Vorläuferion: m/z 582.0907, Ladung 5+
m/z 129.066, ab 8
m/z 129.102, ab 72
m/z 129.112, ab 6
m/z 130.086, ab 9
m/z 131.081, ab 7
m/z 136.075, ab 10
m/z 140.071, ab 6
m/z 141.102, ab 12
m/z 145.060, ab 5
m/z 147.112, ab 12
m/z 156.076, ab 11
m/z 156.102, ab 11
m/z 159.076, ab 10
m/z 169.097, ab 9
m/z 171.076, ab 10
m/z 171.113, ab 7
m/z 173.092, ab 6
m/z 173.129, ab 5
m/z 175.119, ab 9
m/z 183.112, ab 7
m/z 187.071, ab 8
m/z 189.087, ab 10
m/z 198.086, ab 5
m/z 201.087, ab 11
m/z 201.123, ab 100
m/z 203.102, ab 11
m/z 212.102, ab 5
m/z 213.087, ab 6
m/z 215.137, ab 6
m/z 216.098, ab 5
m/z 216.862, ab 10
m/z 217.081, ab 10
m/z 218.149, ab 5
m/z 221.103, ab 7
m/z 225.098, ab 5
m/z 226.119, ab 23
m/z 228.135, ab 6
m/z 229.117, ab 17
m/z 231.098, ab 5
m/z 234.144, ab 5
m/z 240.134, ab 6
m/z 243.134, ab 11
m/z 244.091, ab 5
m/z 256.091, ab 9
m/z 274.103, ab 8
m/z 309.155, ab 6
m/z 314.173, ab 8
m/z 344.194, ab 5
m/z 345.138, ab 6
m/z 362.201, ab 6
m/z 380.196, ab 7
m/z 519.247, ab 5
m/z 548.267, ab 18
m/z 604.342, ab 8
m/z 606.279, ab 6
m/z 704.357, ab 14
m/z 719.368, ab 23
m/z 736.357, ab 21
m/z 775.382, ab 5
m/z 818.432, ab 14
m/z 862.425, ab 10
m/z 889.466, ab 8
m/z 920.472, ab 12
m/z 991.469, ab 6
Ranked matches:
* DITDPQTESSASGLKEKKESAGVADQSK (confidence 0.90)
Modifications: none
Formula: C119H200N34O50
Calculated mass: 2905.4153 Da
Bond coverage: 8 of 27
Protein: Uncharacterized protein (ALT_7915, A0AAN5YU92)
Residues: 75-102
Order taken from the database: D1-I2, T3-K18, S20-A21, G22-V23, A24-D25
Peaks accounted for: y(1) 147.112; y(2) 234.144; y(3) 362.201; y(5) 548.267; y(7) 704.357; y(9) 862.425; y(10) 991.469; b(2) 229.117; y(1)-H2O 129.102; y(1)-NH3 130.086; y(3)-H2O 344.194; y(3)-NH3^2 173.092; a(2) 201.123; int(ASG-H2O) 198.086; int(ASG) 216.098; int(AGV) 228.135; int(ESAG) 345.138

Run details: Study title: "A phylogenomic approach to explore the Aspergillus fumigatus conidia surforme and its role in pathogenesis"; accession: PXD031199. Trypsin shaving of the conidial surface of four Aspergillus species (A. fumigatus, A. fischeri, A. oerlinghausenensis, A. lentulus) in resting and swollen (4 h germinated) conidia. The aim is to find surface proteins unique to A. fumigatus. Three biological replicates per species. Trypsin shaving of 1e9 conidia for 5 min at 37 C, filtered, acidified, dried; nanoLC (C18, 90 min gradient) on Q Exactive HF, Top15 DDA, positive mode. Experimental condition: material: conidial surface peptides (trypsin shaving); medium: potato dextrose agar. For digestion, trypsin was used. Measured on Q Exactive HF.